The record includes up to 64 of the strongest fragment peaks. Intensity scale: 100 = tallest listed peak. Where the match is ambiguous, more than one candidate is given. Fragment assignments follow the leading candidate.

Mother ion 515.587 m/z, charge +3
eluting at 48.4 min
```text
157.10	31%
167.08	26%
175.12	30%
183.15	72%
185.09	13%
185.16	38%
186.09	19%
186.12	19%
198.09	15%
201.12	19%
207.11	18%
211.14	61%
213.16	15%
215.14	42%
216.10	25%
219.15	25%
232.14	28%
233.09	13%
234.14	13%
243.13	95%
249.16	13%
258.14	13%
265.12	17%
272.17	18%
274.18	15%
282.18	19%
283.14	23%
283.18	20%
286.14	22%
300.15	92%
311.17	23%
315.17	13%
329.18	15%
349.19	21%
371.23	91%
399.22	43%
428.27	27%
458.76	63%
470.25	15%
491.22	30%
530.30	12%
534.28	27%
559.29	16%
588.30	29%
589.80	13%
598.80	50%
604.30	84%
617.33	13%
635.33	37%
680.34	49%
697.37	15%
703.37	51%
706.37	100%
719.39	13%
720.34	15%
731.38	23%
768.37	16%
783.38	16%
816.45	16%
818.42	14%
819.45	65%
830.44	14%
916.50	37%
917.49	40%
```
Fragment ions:
175.12,y(1)
186.09,b(3)
272.17,y(2)
349.19,y(6)++
428.27,y(3)
470.25,y(8)++
534.28,y(9)++
589.80,y(10)-H2O++
598.80,y(10)++
680.34,y(11)++
697.37,y(6)
Possible peptides:
* GGAYEQLEGPDRPR (confidence 0.90)
Molecular formula: C65H101N21O23
Explained intensity: 14%
Backbone bonds with an ion: 8 of 13
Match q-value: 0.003
Measured neutral mass: 1543.739 Da
Order taken from the database: G1-A3, L7-E8, G9-D11

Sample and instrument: Protein digestion was performed with trypsin. What were the spectra measured on? Q Exactive.